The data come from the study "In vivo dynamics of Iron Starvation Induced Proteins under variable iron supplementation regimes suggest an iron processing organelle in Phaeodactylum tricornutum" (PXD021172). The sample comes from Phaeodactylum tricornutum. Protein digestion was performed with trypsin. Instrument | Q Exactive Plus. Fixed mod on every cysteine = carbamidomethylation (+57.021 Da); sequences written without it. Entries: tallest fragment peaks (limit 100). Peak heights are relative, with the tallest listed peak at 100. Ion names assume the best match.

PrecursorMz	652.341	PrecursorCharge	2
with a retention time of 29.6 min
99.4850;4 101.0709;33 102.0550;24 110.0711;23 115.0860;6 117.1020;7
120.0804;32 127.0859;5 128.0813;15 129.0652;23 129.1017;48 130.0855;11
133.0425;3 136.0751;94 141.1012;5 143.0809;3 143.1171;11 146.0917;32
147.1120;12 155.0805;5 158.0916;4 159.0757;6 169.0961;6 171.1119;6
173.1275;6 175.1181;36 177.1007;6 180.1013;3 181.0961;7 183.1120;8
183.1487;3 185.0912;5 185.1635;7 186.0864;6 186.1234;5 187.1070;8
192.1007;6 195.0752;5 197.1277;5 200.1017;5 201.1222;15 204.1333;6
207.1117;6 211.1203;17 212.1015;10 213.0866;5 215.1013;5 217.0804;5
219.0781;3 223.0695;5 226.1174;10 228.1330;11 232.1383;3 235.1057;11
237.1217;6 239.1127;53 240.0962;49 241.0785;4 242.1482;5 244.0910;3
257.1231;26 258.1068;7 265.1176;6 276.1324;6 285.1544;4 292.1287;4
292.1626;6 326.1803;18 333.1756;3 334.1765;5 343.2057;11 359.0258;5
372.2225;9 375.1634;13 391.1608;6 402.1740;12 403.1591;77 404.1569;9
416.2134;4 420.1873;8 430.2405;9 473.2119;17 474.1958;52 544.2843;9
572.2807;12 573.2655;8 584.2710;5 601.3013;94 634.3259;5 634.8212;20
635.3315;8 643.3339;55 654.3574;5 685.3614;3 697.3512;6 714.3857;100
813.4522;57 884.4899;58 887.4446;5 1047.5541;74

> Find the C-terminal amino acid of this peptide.
Arginine, i.e. R.

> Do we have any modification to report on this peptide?
Nope.

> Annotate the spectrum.
a1 101.0709, imm Y 136.0751, internal PA-CO 141.1012, internal AV-CO 143.1171, y1-NH3 158.0916, internal PA 169.0961, internal AV 171.1119, y1 175.1181, internal SP 185.0912, internal YA-CO 207.1117, internal YA 235.1057, b2-H2O 239.1127, b2-NH3 240.0962, b2 257.1231, internal LGN 285.1544, internal QY 292.1287, y3-NH3 326.1803, internal YAV 334.1765, y3 343.2057, b3-H2O 402.1740, b3-NH3 403.1591, b3 420.1873, y4 430.2405, b4-H2O 473.2119, b4-NH3 474.1958, y5 544.2843, b5-H2O 572.2807, b5-NH3 573.2655, y6-NH3 584.2710, y6 601.3013, parent-H2O 2+ 643.3339, b6-H2O 685.3614, y7 714.3857, y8 813.4522, y9 884.4899, y10 1047.5541

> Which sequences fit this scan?
QQYAVLGNSPAR (99%)

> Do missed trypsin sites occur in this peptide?
There are none.

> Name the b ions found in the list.
b2 and b3.

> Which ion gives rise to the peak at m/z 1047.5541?
m/z 1047.5541 is y10: the last 10 residues (YAVLGNSPAR), charge 1+.

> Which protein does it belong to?
J domain-containing protein (PHATRDRAFT_49908, B7GC98), residues 91 to 102.